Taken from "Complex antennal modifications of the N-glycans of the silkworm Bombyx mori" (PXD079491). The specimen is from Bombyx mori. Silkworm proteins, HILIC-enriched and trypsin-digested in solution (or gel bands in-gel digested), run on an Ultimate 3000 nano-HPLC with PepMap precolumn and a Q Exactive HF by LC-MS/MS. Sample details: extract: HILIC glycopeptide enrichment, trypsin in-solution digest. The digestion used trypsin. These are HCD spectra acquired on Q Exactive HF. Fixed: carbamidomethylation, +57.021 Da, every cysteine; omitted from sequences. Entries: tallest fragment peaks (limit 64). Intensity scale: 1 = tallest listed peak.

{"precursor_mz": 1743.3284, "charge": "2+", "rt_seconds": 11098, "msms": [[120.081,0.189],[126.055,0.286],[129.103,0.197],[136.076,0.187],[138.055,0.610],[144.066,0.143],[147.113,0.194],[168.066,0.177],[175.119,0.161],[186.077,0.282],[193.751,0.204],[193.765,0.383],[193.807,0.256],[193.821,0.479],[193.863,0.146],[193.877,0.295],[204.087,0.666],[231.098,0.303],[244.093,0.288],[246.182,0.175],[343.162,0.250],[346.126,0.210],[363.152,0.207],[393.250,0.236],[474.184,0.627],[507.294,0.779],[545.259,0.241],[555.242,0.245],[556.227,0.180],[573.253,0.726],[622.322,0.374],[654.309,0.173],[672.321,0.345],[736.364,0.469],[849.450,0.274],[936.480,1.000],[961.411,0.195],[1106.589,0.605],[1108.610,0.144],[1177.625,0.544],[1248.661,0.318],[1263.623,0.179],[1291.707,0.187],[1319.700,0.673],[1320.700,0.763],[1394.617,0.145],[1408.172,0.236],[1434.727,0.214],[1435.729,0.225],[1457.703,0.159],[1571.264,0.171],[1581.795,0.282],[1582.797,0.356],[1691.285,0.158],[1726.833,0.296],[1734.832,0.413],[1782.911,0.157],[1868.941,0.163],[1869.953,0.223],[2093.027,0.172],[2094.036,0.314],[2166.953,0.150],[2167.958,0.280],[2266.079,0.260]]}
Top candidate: TEDQVVSSDFIGDSHSSIFDAAAGISLNDNFVK (prob. 99%)
Modifications: none | Chemical formula: C151H229N39O56 | Share of listed intensity explained: 65% | Precursor neutral mass: 3484.642 Da | Cleavage: one end was not made by the enzyme | Order not fixed by the main ion series: T1-E2, S7-D9, F10-D13, S14-H15, S16-I18, G24-I25
Fragment matches:
ion	m/z
y1	147.113
y2	246.182
y3	393.250
y4	507.294
y5	622.322
y6	736.364
y7	849.450
y8	936.480
y10	1106.589
y11	1177.625
y12	1248.661
y13	1319.700
y14	1434.727
y15	1581.795
y18	1868.941
y20	2093.027
b2	231.098
b3	346.126
b4	474.184
b5	573.253
b6	672.321
b9	961.411
b20	2166.953
y1-H2O	129.103
b5-H2O	555.242
b5-NH3	556.227
b6-H2O	654.309
a5	545.259
int DQ	244.093
int DQV	343.162
Imm-F	120.081
y13 13C	1320.700
y14 13C	1435.729
y15 13C	1582.797
y18 13C	1869.953
y20 13C	2094.036
b20 13C	2167.958